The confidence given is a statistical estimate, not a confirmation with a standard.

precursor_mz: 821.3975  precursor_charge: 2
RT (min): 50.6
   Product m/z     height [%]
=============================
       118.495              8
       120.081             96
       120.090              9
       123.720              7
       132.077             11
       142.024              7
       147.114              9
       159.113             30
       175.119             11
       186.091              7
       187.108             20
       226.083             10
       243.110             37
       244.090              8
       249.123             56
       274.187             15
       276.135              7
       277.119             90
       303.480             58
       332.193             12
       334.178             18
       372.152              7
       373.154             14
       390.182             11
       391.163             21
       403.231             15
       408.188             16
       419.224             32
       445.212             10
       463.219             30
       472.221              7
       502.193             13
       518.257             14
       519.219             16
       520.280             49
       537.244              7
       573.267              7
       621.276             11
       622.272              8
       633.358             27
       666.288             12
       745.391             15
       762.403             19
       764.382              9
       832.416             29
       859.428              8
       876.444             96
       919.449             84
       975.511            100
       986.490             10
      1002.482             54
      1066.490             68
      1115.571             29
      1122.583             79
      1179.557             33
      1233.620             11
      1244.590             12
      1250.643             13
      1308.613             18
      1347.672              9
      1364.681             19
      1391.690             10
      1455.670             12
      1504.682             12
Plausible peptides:
* SVFEIM[Oxidation]SSNLDEVR 0.99
Modifications: oxidation on M6
Precursor mass error: +5.4 ppm
Explained intensity: 36%
Bond coverage: 11 of 13
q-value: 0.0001
Taxon: Drosophila melanogaster
Stretches of unproven order: S1-V2, N9-L10
Peaks accounted for:
ion	m/z
y1	175.119
y2	274.187
y3	403.231
y4	518.257
y6	745.391
y7	832.416
y8	919.449
y9	1066.490
y11	1308.613
y12	1455.670
b2	187.108
b3	334.178
b4	463.219
y9-CH4SO	1002.482
y10-CH4SO	1115.571
y12-CH4SO	1391.690
b4-H2O	445.212
a2	159.113
imm(F)	120.081
Apparently also in the isolation window: FENQFVNEITSGQK (2+, m/z 820.90): y1 147.114, b2 277.119, y3 332.193, b3 391.163, y4 419.224, b4 519.219, y6 633.358, b5 666.288, y7 762.403, y8 876.444, y9 975.511, y10 1122.583, y11 1250.643, y12 1364.681

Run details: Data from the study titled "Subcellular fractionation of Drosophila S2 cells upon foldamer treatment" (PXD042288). Organism: Drosophila melanogaster. Cells were separated with a subcellular protein fractionation kit with an adapted MNase step, then digested by iST with SP3. Peptides were run on nanoLC C18 with a 50-min gradient and DDA on a Q Exactive HF or Orbitrap Exploris 480. Recorded for this sample: material: cultured cells; medium: Schneider's Drosophila medium; time: 48 h. enzyme=trypsin. Which instrument and fragmentation? Q Exactive HF and HCD.